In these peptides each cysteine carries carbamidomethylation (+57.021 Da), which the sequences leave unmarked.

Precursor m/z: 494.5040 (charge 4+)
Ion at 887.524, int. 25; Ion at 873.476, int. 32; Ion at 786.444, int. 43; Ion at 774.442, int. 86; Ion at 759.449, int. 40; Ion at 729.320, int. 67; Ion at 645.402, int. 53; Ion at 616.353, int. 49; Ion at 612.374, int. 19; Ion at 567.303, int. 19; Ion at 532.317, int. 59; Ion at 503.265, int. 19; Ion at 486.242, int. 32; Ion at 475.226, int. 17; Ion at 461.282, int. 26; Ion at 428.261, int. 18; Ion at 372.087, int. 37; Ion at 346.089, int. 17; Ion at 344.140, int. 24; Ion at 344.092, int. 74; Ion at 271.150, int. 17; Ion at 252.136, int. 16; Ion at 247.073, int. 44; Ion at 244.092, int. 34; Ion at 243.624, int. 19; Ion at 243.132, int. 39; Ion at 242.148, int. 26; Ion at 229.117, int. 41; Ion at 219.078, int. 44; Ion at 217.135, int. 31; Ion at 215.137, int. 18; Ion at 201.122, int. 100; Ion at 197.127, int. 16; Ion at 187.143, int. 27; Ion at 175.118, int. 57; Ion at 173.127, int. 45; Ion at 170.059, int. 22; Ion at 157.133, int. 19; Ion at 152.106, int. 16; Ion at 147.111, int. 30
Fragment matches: 175.118: y1; 243.624: b4^2; 271.150: b2; 461.282: y4; 486.242: b4; 532.317: y5; 567.303: y10^2; 645.402: y6; 729.320: b6; 774.442: y7; 887.524: y8
Putative peptide: NRNTQDIDMIELATGKR
Estimated confidence: confident
Molecular formula: C80H139N27O29S | Calculated mass: 1973.9953 Da | Precursor error: -4.2 ppm | Backbone bonds with an ion: 10 of 16 | Residues whose order the peaks leave open: N1-R2, N3-T4, Q5-D6, D8-M9, T14-K16

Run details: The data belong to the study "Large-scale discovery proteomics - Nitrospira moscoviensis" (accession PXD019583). Sampled organism(s): Nitrospira moscoviensis. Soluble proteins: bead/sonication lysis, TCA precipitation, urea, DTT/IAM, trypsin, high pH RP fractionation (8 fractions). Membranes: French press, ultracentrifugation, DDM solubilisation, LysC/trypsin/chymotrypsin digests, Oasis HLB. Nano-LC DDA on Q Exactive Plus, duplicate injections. Cleavage enzyme: trypsin.